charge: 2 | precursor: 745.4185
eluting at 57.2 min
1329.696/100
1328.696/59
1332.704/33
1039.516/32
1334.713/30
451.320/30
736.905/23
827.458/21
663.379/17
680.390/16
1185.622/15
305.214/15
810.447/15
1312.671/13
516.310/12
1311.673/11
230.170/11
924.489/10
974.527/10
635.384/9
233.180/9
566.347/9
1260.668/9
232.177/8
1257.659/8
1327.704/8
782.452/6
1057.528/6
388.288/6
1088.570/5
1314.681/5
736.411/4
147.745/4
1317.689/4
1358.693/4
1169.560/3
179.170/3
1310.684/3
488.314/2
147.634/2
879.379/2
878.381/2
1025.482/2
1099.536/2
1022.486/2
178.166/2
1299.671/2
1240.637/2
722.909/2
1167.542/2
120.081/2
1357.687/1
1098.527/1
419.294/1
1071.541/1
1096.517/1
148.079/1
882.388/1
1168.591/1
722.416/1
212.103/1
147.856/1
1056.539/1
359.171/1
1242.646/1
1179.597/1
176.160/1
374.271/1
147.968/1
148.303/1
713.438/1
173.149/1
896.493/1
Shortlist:
  (tmtpro)-PNFFNDK(tmtpro) | 99%
Modifications: a TMTpro tag on the N-terminus and a TMTpro tag on K7 | Elemental formula: C57[13C]14H106N12[15N]4O18 | Cleavages seen: 6 of 6 | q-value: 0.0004
Assignments: {"451.320": "y1", "566.347": "y2", "680.390": "y3", "827.458": "y4", "974.527": "y5", "1088.570": "y6", "516.310": "b2", "663.379": "b3", "810.447": "b4", "924.489": "b5", "1039.516": "b6", "1071.541": "y6-NH3", "1022.486": "b6-NH3", "374.271": "a1", "488.314": "a2", "635.384": "a3", "782.452": "a4", "896.493": "a5", "736.411": "p-H2O++", "736.905": "p-NH3++", "120.081": "immonium F", "305.214": "intact tag"}

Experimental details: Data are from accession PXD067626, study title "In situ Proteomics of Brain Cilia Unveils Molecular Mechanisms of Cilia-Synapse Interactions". Origin (species): Mus musculus. Proteolytic enzyme: trypsin. Ions fragmented via HCD.